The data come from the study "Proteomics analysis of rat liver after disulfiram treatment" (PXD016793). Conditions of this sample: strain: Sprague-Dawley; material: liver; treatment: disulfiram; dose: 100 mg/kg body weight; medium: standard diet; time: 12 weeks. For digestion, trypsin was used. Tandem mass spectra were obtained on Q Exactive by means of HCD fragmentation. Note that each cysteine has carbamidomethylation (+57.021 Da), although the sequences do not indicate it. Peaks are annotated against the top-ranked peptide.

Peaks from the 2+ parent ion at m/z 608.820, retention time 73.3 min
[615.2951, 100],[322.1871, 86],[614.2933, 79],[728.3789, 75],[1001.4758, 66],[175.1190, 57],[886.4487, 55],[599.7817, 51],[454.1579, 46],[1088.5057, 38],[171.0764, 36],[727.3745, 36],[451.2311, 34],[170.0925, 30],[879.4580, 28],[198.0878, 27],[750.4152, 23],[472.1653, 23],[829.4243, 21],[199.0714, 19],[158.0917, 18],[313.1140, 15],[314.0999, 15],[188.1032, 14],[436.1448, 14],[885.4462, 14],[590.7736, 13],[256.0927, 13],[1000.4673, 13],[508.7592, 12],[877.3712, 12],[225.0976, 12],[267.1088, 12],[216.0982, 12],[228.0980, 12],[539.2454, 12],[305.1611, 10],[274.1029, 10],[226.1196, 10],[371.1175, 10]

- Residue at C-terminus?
  R, that is, arginine.

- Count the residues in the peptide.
  A total of 10 residues.

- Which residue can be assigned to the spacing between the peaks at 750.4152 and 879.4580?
  The two peaks differ by 129.0428; this matches glutamate (E), residue mass 129.0426.

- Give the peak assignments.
  175.1190 y1, 750.4152 y6, 879.4580 y7, 508.7592 y8++, 614.2933 b5, 158.0917 y1-NH3

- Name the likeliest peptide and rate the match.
  LSHEFESLVR
Confidence: 0.99
Other candidates: nothing close
Further peaks fit a co-eluting peptide: QSDGTLYEFR, 2+, precursor 608.29. Ions: 216.0982 b2, 322.1871 y2, 451.2311 y3, 727.3745 y5, 885.4462 y7, 1000.4673 y8